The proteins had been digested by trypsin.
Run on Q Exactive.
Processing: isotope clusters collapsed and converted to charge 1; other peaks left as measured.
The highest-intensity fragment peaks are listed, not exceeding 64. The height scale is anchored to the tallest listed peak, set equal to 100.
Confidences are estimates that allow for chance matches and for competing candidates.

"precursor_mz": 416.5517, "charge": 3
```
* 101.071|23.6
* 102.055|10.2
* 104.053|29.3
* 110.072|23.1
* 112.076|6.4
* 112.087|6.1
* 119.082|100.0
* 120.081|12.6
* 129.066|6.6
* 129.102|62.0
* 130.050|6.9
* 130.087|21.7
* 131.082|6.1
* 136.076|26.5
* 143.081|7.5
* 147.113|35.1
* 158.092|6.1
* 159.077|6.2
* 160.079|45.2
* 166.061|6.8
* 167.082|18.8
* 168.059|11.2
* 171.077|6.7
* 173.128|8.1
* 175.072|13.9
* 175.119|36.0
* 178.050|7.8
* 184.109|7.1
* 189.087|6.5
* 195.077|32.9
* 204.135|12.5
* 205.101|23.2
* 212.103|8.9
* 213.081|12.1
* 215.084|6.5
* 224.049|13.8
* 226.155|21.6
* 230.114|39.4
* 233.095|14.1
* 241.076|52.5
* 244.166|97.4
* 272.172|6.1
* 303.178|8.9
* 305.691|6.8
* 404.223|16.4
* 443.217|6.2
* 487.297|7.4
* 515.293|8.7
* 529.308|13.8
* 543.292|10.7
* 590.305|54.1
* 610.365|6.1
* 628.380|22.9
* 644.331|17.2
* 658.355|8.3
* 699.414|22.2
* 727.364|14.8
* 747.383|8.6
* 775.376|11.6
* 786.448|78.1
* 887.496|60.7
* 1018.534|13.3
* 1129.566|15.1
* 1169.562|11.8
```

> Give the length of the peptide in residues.
11 residues in total.

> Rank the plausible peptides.
  TQMTSAVREPK (near certain)

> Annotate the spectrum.
147.113 [y1]; 244.166 [y2]; 529.308 [y4]; 628.380 [y5]; 699.414 [y6]; 786.448 [y7]; 887.496 [y8]; 1018.534 [y9]; 230.114 [b2]; 129.102 [y1-H2O]; 130.087 [y1-NH3]; 226.155 [y2-H2O]; 610.365 [y5-H2O]; 305.691 [y5-H2O 2+]; 1129.566 [y10-NH3]; 212.103 [b2-H2O]; 101.071 [Q immonium]; 102.055 [E immonium]; 104.053 [M immonium]; 112.087 [R-NH3 immonium]